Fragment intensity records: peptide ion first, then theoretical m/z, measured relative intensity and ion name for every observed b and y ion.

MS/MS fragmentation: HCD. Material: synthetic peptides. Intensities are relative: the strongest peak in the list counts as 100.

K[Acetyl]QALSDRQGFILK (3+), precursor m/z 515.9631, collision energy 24
147.113 10 y(1)
260.197 6 y(2)
299.171 17 b(2)
370.208 6 b(3)
431.269 5 y(7)++
483.293 1 b(4)
532.298 10 y(9)++
587.304 10 b(10)++
588.840 14 y(10)++
624.359 100 y(11)++
643.846 11 b(11)++
688.388 29 y(12)++
700.388 4 b(12)++
1173.601 1 b(10)

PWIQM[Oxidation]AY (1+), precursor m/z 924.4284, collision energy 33
182.081 4 y(1)
253.118 11 y(2)
284.139 100 b(2)
397.223 30 b(3)
400.154 13 y(3)
525.282 25 b(4)
528.212 8 y(4)
641.296 2 y(5)
672.317 10 b(5)
743.354 7 b(6)

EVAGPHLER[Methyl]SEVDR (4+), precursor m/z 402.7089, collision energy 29
175.119 11 y(1)
229.118 1 b(2)
335.182 3 b(9)+++
385.535 52 y(9)+++
388.206 6 y(6)++
389.214 3 y(3)
417.886 54 y(10)+++
436.893 79 y(11)+++
452.728 16 y(7)++
460.572 100 y(12)+++
509.270 64 y(8)++
577.799 66 y(9)++
605.289 3 y(5)
626.326 16 y(10)++
654.836 11 y(11)++
690.355 3 y(12)++